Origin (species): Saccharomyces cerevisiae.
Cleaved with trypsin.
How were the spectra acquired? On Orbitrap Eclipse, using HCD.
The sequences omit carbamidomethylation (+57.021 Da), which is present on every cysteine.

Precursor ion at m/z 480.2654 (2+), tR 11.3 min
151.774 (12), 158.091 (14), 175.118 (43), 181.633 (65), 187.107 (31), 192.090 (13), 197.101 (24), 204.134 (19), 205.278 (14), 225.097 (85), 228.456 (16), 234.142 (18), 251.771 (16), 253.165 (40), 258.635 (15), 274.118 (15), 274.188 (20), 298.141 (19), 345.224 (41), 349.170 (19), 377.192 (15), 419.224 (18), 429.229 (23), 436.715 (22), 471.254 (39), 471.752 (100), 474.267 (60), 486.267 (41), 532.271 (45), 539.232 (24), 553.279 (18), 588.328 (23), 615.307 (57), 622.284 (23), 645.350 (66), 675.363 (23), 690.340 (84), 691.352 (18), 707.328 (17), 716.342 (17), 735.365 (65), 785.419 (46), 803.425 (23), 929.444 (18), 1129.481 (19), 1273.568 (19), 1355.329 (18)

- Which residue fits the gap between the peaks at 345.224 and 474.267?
  The interval measures 129.043 and matches glutamate (E), residue mass 129.043.

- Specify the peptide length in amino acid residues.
  Its length is 8 residues.

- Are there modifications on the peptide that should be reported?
  No reportable modification.

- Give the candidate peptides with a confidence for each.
  #1 LRTDELGR 95%

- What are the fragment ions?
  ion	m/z
y1	175.118
y3	345.224
y4	474.267
y6	690.340
b4	486.267
b5	615.307
b7	785.419
y1-NH3	158.091
b2-NH3	253.165
parent-NH3++	471.752